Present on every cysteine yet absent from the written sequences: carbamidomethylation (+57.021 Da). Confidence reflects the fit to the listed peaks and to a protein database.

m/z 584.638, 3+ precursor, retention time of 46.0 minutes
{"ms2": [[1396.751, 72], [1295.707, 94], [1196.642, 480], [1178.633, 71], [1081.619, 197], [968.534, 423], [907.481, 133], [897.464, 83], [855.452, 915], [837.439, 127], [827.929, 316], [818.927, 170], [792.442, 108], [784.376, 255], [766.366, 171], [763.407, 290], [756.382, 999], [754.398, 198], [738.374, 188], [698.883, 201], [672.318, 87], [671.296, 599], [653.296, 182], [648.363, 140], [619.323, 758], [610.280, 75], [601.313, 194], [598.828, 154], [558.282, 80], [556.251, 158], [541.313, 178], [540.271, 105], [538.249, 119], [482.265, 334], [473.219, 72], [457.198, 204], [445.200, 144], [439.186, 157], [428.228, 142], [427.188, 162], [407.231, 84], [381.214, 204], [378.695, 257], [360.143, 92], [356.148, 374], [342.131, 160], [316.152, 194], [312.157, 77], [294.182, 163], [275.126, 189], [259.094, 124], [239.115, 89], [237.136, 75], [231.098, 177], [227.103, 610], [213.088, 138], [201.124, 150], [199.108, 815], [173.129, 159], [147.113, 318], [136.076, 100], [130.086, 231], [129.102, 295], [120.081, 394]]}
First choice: PEETVDLIVHHTSFK
Estimated confidence: confident, 99%
Also possible: n/a
Elemental formula: C79H122N20O25; Calculated mass: 1750.8890 Da; Cleavages seen: 14 of 14; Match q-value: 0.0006; Order not shown by the fragments: none
Ions assigned: 120.081 [Imm-F], 129.102 [y1-H2O], 130.086 [y1-NH3], 147.113 [y1], 173.129 [int(TV-CO)], 199.108 [a2], 201.124 [int(TV)], 213.088 [int(ET-H2O)], 227.103 [b2], 231.098 [int(ET)], 237.136 [int(VH)], 239.115 [int(HT)], 259.094 [int(EE)], 275.126 [int(HH)], 294.182 [y2], 316.152 [int(TVD)], 342.131 [int(EET-H2O)], 356.148 [b3], 360.143 [int(EET)], 378.695 [y6 2+], 381.214 [y3], 428.228 [y7 2+], 439.186 [b4-H2O], 457.198 [b4], 473.219 [int(HTSF)], 482.265 [y4], 538.249 [b5-H2O], 541.313 [y9 2+], 598.828 [y10 2+], 601.313 [y5-H2O], 619.323 [y5], 648.363 [y11 2+], 671.296 [b6], 698.883 [y12 2+], 738.374 [y6-H2O], 754.398 [y13-H2O 2+], 756.382 [y6], 763.407 [y13 2+], 766.366 [b7-H2O], 784.376 [b7], 818.927 [y14-H2O 2+], 827.929 [y14 2+], 837.439 [y7-H2O], 855.452 [y7], 897.464 [b8], 968.534 [y8], 1081.619 [y9], 1178.633 [y10-H2O], 1196.642 [y10], 1295.707 [y11], 1396.751 [y12]

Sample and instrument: The specimen is from Mus musculus. Sample details: material: liver; extract: carbamyl-lysine peptide immunoenrichment. Enzyme: trypsin. The spectra come from Orbitrap Fusion Lumos, and fragmentation was by HCD.